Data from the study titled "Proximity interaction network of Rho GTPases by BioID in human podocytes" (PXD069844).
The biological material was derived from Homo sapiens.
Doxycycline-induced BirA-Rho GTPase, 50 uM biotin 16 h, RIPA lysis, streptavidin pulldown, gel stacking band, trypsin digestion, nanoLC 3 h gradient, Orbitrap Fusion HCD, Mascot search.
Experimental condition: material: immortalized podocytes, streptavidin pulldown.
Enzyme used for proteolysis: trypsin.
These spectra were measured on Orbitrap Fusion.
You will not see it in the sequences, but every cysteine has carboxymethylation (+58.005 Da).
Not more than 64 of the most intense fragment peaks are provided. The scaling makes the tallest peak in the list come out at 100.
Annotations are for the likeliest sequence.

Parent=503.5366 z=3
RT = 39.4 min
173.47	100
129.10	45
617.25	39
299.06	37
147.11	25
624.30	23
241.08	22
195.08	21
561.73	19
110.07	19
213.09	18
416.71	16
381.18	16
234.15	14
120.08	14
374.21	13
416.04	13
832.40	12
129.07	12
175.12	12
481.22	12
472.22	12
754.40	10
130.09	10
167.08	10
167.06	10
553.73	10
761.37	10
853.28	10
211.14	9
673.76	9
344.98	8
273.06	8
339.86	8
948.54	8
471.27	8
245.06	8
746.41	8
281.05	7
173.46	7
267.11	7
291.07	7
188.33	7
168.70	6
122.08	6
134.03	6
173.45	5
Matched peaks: 147.11 is y1 | 234.15 is y2 | 624.30 is y5 | 761.37 is y6 | 381.18 is y6++ | 832.40 is y7 | 416.71 is y7++ | 481.22 is y8++ | 561.73 is y9++ | 129.10 is y1-H2O | 130.09 is y1-NH3 | 472.22 is y8-H2O++ | 617.25 is y10-NH3++ | 241.08 is b2-H2O | 110.07 is Imm-H | 120.08 is Imm-F
Best candidate: EEQCEAHNEFSK (confident, 99%)
Precursor mass error: -0.4 ppm
Matched intensity: 43%
Backbone bonds with an ion: 7 of 11
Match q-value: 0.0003
Measured neutral mass: 1507.588 Da